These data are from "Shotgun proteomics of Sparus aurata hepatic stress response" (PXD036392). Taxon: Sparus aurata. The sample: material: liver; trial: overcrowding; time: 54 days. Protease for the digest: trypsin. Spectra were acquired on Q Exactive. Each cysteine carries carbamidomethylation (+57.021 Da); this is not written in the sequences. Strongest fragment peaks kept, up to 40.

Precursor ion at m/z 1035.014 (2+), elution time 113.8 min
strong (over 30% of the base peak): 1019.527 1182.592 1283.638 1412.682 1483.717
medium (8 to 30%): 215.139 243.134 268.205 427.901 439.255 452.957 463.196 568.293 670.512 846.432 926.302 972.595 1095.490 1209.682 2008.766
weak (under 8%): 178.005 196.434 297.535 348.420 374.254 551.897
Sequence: ELLTEAETYPNTTLNFGR (0.90)
Formula: C91H141N23O32
Monoisotopic mass: 2068.0113 Da
Explained intensity: 66%
Bond coverage: 6 of 17
Protein match: Kynurenine 3-monooxygenase (KMO, A0A671TRG2)
Peak labels: a2 = 215.139, b2 = 243.134, b4-H2O = 439.255, b5-H2O = 568.293, y9 = 1019.527, y10 = 1182.592, y11 = 1283.638, y12 = 1412.682, y13 = 1483.717